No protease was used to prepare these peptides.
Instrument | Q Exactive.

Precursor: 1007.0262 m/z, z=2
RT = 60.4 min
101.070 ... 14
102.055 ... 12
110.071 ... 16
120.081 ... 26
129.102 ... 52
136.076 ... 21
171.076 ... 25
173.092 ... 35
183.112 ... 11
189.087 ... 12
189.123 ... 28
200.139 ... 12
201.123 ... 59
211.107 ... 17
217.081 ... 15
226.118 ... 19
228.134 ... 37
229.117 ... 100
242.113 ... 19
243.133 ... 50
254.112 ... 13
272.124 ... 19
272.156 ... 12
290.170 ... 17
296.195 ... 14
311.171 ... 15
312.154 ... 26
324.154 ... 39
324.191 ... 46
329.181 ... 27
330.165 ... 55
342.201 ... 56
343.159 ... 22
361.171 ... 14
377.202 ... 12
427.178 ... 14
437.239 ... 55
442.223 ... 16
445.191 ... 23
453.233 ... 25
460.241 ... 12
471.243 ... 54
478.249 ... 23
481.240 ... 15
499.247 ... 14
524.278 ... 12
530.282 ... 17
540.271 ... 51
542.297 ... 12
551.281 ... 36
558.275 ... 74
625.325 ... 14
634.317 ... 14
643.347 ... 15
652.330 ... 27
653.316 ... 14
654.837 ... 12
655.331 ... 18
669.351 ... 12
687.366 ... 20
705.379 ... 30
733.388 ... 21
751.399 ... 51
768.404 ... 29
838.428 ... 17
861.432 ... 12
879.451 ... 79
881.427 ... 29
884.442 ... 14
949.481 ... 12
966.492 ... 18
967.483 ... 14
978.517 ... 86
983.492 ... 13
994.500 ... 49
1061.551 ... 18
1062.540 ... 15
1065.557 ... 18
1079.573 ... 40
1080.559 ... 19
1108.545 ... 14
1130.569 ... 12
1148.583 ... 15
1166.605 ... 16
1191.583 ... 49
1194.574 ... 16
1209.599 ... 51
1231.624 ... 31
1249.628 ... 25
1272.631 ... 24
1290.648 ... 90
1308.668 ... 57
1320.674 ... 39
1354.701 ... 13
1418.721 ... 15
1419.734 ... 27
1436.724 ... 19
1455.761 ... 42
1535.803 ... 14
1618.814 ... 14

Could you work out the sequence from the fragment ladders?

The 2+ precursor at m/z 1007.0262 corresponds to a neutral mass of 2012.038 Da.

y fragments, read from the C-terminus, starting with one water and one proton (19.018):
y2 189.123: +170.105 = a gap that may be A + V, or G + L/I (this step gives no order)
y3 290.170: +101.047 = T
y4 377.202: +87.032 = S
y5 478.249: +101.047 = T
y7 705.379: +227.130 = a gap that may be A + R, or L/I + N, or Q + V (this step gives no order)
y? 1455.761: +750.382 = an unread stretch
Delta (MH+ - last y): 557.28 = an unread stretch

In the b series, reading runs from the N-terminus and begins at a proton (1.007):
b2 229.117: +228.110 = a gap that may be D + L/I, or E + V, or M + P (this step gives no order)
b3 342.201: +113.084 = L/I
b4 471.243: +129.042 = E
b5 558.275: +87.032 = S
b6 655.331: +97.056 = P
b8 881.427: +226.096 = a gap that may be E + P (this step gives no order)
b9 994.500: +113.073 = L/I
b10 1108.545: +114.045 = N
b11 1209.599: +101.054 = T
b12 1308.668: +99.069 = V
b13 1436.724: +128.056 = Q
b14 1535.803: +99.079 = V

So far the sequence reads {228.110}LESP{226.096}LNTVQVTST{170.105}, with masses in place of the unread parts. Read L as L or I.

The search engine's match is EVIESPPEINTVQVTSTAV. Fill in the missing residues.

The gap of 228.110 is EV, calculated 228.111.
The gap of 226.096 is PE, calculated 226.095.
The gap of 170.105 is AV, calculated 170.106.
Whole peptide: calculated 2012.031 Da, measured 2012.038.

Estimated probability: 99%
Interpreted peaks:
| m/z | ion |
|---|---|
| 101.070 | Q immonium |
| 102.055 | a1 |
| 171.076 | internal TS-H2O |
| 173.092 | internal TA |
| 189.087 | internal TS |
| 189.123 | y2 |
| 200.139 | internal IN-CO |
| 201.123 | a2 |
| 211.107 | b2-H2O |
| 217.081 | internal ES |
| 228.134 | internal IN |
| 229.117 | b2 |
| 243.133 | internal IE |
| 272.156 | y3-H2O |
| 290.170 | y3 |
| 311.171 | internal INT-H2O |
| 312.154 | internal IES-H2O |
| 324.154 | internal PPE |
| 324.191 | b3-H2O |
| 329.181 | internal INT |
| 330.165 | internal IES |
| 342.201 | b3 |
| 361.171 | internal TSTA |
| 377.202 | y4 |
| 437.239 | internal PPEI |
| 453.233 | b4-H2O |
| 460.241 | y5-H2O |
| 471.243 | b4 |
| 478.249 | y5 |
| 530.282 | a5 |
| 540.271 | b5-H2O |
| 551.281 | internal PPEIN |
| 558.275 | b5 |
| 652.330 | internal PPEINT |
| 655.331 | b6 |
| 687.366 | y7-H2O |
| 705.379 | y7 |
| 881.427 | b8 |
| 994.500 | b9 |
| 1080.559 | a10 |
| 1108.545 | b10 |
| 1191.583 | b11-H2O |
| 1209.599 | b11 |
| 1290.648 | b12-H2O |
| 1308.668 | b12 |
| 1418.721 | b13-H2O |
| 1436.724 | b13 |
| 1455.761 | y14 |
| 1535.803 | b14 |
| 1618.814 | b15-H2O |